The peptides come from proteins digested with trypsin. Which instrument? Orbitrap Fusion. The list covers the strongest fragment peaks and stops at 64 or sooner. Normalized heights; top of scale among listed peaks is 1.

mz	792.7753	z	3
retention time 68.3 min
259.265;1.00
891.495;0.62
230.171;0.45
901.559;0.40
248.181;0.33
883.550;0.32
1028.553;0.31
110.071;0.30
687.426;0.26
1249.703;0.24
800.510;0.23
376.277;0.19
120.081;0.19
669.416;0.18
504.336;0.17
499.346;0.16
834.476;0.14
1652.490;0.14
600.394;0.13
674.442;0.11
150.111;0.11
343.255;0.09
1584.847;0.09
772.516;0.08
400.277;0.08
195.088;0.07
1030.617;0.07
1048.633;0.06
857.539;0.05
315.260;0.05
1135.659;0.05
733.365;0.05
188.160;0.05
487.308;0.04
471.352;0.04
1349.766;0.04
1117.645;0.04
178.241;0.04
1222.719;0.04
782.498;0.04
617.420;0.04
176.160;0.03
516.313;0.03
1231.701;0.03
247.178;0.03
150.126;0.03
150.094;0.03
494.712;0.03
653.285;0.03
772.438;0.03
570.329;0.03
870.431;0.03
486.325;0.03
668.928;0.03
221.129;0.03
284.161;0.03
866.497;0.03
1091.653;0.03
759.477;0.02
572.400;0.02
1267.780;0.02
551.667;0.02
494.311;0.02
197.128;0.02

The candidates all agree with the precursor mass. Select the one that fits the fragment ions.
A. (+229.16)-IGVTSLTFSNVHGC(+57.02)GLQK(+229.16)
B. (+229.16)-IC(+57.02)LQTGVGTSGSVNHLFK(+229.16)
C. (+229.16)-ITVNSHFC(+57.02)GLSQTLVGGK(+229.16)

Which one? A, (+229.16)-IGVTSLTFSNVHGC(+57.02)GLQK(+229.16).

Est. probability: 99%
Assigned peaks:
imm(H)	110.071
imm(F)	120.081
internal HG	195.088
tag ion	230.171
a1	315.260
b1	343.255
y1	376.277
b2	400.277
a3	471.352
y2-H2O	486.325
y2-NH3	487.308
b3	499.346
y2	504.336
a4	572.400
b4	600.394
y3	617.420
b5-H2O	669.416
y4	674.442
b5	687.426
a6	772.516
b6-H2O	782.498
b6	800.510
y5	834.476
b7-H2O	883.550
y6	891.495
b7	901.559
y7	1028.553
b8-H2O	1030.617
b8	1048.633
b9-H2O	1117.645
b9	1135.659
b10-H2O	1231.701
b10	1249.703